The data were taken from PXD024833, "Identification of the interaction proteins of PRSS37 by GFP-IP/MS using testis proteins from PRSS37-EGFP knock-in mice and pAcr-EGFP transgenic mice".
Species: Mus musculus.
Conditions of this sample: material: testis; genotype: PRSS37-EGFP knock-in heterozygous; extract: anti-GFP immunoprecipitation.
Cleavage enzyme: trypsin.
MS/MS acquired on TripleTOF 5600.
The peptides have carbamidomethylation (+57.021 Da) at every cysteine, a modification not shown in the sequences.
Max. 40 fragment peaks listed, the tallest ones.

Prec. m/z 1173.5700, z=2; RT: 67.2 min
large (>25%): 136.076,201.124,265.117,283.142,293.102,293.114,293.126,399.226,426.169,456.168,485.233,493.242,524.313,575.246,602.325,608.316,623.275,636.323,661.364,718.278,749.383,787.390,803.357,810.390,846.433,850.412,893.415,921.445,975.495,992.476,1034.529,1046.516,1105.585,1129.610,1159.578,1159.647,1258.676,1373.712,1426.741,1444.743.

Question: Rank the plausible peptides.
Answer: YEYFDLAADVLAENAHLTYK (confidence 99%)

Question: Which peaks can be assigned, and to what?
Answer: internal YFD 426.169 | b2 293.114 | imm(Y) 136.076 | a2 265.117 | y7 846.433 | y13-H2O 1426.741 | y9 1046.516 | b3 456.168 | y13 1444.743 | y14-H2O^2 749.383 | y5 661.364 | y4 524.313 | b5 718.278 | y8 975.495 | y11 1258.676 | y12 1373.712 | internal ADVL 399.226

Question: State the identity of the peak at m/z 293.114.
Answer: The peak at m/z 293.114 comes from b2, that is, the first 2 residues (YE), charge 1+.

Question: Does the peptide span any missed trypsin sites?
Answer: No, none.

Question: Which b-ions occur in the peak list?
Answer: b2, b3 and b5.

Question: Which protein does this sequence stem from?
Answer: Intraflagellar transport protein 70B (Ift70b, Q9CY00), residues 332 to 351 (shared; other genes: 2).